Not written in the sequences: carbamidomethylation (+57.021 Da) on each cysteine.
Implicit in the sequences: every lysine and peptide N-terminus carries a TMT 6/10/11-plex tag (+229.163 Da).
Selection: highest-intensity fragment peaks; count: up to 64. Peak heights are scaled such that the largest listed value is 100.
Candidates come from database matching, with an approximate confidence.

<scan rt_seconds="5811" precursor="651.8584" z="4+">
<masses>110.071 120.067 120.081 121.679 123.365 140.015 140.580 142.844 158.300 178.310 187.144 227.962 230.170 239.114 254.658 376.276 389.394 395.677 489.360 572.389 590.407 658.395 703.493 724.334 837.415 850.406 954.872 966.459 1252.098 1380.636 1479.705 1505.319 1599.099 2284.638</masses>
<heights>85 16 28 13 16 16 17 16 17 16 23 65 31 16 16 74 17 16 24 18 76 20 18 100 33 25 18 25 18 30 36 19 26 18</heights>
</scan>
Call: YSEDLELDDAVHTAILTLK
Match confidence: 99%
Mods: only the fixed ones
Matched intensity: 57%
Backbone bonds with an ion: 9 of 18
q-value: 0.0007
Protein: Proteasome subunit alpha type-2 (Prosalpha2, P40301)
Taxon: Drosophila melanogaster
Order not fixed by the main ion series: Y1-D4, L7-A10, H12-I15
Assignments:
  376.276 y1
  489.360 y2
  590.407 y3
  703.493 y4
  724.334 b4
  837.415 b5
  966.459 b6
  1380.636 b10
  1479.705 b11
  850.406 b13-H2O^2
  239.114 internal-HT
  110.071 imm H
  230.170 cleaved tag

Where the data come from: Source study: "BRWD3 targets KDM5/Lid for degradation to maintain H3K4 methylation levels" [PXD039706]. The origin of the sample is Drosophila melanogaster. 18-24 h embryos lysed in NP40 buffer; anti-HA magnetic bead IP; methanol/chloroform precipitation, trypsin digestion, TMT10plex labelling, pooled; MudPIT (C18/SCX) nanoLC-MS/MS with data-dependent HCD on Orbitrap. Sample conditions: material: embryos; time: 18-24 h after egg laying; extract: anti-HA immunoprecipitation; mixed conditions: BRWD3-HA IP and Oregon-R control IP, 3 replicates each. The sample was digested using trypsin. MS/MS on Orbitrap Fusion, fragmentation by HCD.